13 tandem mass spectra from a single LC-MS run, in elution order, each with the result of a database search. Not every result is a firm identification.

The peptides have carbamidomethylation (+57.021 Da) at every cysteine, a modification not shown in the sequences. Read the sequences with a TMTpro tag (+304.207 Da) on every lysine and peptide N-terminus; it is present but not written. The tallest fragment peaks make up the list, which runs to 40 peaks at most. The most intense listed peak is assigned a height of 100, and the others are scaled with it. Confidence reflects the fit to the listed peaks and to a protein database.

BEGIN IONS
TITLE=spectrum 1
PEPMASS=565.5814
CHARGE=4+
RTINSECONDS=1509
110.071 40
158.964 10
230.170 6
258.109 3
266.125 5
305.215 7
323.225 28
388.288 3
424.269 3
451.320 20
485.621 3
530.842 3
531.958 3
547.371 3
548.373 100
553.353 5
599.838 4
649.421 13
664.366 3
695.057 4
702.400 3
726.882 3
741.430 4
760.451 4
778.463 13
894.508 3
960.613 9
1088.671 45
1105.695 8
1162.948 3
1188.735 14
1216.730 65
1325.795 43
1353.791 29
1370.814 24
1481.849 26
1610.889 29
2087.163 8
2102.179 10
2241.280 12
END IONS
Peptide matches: not identified

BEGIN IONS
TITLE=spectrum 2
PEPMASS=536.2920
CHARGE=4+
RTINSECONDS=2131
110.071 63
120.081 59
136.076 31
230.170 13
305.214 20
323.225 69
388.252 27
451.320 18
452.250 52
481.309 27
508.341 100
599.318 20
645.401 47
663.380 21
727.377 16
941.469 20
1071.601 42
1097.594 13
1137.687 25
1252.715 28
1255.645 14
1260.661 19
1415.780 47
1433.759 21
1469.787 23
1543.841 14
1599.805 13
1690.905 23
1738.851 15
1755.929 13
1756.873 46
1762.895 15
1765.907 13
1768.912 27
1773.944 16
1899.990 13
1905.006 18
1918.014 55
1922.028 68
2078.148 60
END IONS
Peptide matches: no reliable match

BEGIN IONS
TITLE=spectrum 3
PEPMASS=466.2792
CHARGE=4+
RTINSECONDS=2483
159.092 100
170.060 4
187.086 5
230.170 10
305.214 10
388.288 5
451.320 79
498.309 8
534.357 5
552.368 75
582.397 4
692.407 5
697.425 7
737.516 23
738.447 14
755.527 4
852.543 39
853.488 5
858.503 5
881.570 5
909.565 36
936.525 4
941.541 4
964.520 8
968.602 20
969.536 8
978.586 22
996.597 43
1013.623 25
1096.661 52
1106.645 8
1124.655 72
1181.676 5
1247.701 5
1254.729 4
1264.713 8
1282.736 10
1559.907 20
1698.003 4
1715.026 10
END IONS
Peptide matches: unassigned

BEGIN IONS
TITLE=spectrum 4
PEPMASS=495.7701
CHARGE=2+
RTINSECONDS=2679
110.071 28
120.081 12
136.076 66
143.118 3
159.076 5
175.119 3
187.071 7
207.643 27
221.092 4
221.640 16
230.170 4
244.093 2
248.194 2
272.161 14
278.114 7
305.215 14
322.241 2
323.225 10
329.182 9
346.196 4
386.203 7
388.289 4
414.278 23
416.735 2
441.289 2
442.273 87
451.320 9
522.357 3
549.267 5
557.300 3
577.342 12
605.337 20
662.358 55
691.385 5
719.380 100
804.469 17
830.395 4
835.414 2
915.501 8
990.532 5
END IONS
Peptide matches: unidentified

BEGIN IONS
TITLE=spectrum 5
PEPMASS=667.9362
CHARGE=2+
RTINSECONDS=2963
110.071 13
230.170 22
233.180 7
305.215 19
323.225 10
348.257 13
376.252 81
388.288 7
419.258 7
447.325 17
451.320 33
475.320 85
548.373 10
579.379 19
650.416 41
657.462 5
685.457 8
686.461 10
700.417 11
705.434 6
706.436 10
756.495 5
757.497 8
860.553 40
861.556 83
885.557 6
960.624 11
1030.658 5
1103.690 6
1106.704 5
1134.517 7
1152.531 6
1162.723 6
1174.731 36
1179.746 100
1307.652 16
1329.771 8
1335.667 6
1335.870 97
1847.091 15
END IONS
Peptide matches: no confident match

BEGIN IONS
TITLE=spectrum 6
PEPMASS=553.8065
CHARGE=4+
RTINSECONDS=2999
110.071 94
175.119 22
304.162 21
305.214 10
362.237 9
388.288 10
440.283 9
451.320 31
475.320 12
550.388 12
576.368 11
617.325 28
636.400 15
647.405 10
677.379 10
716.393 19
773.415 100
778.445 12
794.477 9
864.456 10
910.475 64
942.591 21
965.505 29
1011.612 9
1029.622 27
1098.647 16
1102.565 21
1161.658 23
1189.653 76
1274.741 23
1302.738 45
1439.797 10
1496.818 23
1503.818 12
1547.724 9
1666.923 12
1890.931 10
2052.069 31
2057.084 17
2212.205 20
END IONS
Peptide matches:
#1 GLVAWVVSHWNERQAR 45%
Fragment matches: 175.119 y1 +R | 773.415 y6 | 362.237 b1 +G | 475.320 b2 +L | 1029.622 b7 | 1439.797 b10 +SHW | 1011.612 b7-H2O | 1098.647 b8-H2O | 2212.205 precursor | 110.071 immonium H | 305.214 tag ion
Likely also present: ASLACGPM[Oxidation]VK (3+), giving 451.320 y1 | 550.388 y2 | 576.368 b3 | 647.405 b4 | 794.477 y4 | 864.456 b6

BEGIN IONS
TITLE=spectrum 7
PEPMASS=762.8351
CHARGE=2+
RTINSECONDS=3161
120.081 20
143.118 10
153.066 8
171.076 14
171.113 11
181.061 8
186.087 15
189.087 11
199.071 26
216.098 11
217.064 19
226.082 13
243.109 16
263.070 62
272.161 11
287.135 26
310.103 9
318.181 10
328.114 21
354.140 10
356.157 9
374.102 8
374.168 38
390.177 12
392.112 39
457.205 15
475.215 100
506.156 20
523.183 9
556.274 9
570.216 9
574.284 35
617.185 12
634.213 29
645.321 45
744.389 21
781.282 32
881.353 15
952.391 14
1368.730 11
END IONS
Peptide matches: none found

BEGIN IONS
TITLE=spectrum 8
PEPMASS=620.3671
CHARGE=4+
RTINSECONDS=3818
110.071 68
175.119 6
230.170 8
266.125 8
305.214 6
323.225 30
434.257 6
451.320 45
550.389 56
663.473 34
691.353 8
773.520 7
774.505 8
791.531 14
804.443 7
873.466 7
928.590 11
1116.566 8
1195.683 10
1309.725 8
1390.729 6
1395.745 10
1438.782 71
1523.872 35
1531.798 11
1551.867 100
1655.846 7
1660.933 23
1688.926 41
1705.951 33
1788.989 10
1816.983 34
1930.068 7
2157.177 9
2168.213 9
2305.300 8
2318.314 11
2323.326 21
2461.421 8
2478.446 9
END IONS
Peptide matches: not identified

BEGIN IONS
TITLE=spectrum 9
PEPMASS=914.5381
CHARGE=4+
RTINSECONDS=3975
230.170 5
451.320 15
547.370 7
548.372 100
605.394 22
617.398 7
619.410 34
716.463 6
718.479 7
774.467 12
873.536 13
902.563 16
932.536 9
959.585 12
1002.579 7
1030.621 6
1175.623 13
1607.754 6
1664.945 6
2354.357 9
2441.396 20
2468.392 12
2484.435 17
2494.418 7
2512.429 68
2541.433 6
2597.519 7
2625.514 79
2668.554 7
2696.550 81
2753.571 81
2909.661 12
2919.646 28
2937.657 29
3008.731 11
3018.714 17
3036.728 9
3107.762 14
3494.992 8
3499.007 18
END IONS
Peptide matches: not identified

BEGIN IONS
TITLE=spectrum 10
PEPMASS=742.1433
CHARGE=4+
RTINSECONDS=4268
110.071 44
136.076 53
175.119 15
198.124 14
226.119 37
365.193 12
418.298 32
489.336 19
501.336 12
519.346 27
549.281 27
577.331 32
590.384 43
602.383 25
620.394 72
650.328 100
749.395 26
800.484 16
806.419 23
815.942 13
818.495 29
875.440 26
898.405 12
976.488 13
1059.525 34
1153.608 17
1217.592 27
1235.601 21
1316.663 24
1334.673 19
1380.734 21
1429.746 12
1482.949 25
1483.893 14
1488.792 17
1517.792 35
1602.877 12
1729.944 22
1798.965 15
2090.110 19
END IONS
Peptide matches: unassigned

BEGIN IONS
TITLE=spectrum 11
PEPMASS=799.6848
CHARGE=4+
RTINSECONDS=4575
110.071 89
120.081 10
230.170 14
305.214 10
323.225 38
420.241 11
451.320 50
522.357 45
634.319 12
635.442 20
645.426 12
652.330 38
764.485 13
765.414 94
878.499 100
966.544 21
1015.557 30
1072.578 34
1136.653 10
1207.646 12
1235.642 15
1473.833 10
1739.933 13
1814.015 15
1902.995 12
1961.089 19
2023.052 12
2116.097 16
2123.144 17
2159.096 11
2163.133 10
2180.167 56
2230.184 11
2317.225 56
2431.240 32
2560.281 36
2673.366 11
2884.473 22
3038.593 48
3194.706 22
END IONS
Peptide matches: not identified

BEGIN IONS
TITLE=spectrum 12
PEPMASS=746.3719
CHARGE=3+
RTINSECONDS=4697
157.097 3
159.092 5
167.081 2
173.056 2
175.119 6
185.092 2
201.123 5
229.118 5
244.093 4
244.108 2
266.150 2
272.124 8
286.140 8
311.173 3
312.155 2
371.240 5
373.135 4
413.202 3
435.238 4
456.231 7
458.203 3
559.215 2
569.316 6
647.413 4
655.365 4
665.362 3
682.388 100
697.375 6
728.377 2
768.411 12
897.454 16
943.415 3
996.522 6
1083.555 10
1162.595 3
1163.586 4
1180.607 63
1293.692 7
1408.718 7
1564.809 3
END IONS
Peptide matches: not identified

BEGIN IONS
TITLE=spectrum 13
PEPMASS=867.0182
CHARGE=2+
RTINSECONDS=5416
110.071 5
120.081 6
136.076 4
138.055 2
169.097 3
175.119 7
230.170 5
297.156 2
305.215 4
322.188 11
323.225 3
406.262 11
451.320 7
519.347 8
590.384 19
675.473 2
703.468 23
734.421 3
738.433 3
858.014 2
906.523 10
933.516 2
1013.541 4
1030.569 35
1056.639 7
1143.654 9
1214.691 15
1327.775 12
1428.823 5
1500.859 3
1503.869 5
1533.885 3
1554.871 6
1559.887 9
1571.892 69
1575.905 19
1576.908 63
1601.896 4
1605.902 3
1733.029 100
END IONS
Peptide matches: no reliable match

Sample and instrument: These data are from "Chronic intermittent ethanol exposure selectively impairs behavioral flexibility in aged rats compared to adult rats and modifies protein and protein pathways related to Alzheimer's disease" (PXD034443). Sample species: Rattus norvegicus. Recorded for this sample: material: hippocampus; time: young adult (8 weeks old at start); tmt mix: ethanol gavage and water gavage rats; fraction: 13. Enzyme: trypsin. Spectra from Q Exactive HF.